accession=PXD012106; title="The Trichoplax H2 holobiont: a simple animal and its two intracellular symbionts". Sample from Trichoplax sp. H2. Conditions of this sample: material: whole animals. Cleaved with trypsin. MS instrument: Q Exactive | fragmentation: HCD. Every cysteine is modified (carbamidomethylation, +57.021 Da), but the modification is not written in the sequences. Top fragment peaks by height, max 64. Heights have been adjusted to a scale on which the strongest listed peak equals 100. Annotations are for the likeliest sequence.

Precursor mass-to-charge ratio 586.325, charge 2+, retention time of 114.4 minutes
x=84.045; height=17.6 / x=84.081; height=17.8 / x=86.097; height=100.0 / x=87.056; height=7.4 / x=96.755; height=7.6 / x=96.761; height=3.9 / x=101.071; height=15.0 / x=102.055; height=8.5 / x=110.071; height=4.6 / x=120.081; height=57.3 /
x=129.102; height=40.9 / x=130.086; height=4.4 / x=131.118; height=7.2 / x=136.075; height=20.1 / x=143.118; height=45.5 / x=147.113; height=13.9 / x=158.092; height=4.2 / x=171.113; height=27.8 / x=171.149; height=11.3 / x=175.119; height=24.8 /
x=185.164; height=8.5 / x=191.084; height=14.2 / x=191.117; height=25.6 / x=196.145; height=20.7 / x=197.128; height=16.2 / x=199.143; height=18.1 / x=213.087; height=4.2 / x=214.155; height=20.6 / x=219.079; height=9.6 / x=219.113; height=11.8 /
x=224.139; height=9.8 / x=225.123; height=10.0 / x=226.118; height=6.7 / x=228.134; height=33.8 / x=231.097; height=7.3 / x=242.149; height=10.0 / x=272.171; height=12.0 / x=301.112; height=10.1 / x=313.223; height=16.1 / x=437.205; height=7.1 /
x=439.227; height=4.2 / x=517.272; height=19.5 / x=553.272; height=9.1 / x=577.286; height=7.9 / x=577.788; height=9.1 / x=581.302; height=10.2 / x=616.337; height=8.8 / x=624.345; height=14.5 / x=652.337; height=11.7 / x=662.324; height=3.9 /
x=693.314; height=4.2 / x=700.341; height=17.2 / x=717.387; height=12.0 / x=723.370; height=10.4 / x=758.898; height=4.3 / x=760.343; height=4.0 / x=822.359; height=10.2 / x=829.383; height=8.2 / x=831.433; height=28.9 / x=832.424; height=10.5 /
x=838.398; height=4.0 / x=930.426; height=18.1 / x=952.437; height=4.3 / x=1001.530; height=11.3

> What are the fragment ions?
| m/z | ion |
|---|---|
| 175.119 | y1 +R |
| 517.272 | y5 |
| 616.337 | y6 +V |
| 717.387 | y7 +T |
| 831.433 | y8 +N |
| 1001.530 | y10 +GI |
| 171.113 | b2 +VA |
| 228.134 | b3 +G |
| 158.092 | y1-NH3 |
| 143.118 | a2 |
| 242.149 | internal-AGI |
| 84.045 | Imm-E-H2O |
| 86.097 | Imm-L/I |
| 87.056 | Imm-N |
| 102.055 | Imm-E |

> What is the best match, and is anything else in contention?
1) VAGINTVGVGER	0.99

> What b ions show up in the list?
b2 and b3.

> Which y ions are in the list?
y1, y5, y6, y7, y8 and y10.

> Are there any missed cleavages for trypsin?
The peptide contains none.